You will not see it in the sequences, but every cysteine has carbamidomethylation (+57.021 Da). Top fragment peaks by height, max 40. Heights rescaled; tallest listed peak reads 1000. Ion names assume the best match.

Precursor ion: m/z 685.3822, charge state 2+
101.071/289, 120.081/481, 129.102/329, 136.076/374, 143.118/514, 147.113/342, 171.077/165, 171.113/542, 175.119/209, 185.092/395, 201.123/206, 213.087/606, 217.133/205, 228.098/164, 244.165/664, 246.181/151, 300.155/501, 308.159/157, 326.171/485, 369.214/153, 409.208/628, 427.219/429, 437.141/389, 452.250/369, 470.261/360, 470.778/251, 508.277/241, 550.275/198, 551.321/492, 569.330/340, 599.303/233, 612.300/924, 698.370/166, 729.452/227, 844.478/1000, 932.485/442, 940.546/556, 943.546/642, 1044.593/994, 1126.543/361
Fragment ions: 129.102 y1-H2O; 147.113 y1; 185.092 a2; 213.087 b2; 246.181 y2; 308.159 b3-H2O; 326.171 b3; 409.208 b4-H2O; 427.219 b4; 508.277 b5-H2O; 729.452 y7; 844.478 y8; 943.546 y9; 1044.593 y10
ID: DPITVN(+0.98)GDVLVVK (firm, 99%)
Monoisotopic mass: 1368.7500 Da; Mass error: -0.1 ppm; Explained intensity: 41%; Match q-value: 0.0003; Neutral mass: 1368.750 Da; Stretches of unproven order: D1-P2, G7-V11

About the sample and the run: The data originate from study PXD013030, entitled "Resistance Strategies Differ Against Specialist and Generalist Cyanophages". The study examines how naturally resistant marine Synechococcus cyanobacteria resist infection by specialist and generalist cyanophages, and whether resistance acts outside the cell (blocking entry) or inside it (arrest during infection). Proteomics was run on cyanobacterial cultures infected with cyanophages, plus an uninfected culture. Conditions of this sample: organism: Synechococcus; treatment: cyanophage infection. Cleaved with trypsin. Tandem mass spectra were obtained on Q Exactive by means of HCD fragmentation.